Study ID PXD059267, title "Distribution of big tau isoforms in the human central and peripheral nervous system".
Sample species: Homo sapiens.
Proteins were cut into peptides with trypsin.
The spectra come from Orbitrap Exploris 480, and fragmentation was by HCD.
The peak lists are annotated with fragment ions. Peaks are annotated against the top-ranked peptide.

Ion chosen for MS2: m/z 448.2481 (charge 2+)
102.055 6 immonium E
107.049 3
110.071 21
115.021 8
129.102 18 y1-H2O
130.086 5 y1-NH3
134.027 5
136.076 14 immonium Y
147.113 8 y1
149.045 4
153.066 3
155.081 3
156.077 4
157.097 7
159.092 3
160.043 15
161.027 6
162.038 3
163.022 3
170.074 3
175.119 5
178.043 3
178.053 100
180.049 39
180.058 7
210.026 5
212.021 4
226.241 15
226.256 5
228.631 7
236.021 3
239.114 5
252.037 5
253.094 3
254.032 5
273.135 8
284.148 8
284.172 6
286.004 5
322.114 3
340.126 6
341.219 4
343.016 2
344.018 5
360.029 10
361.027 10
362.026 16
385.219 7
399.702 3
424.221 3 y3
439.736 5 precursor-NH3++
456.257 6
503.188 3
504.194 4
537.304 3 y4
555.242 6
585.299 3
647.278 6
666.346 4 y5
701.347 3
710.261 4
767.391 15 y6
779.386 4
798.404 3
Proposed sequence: KTELNYK
Confidence in the match: strong
Modifications: none
Molecular formula: C40H66N10O13
Theoretical neutral mass: 894.4811 Da
Explained intensity: 16%
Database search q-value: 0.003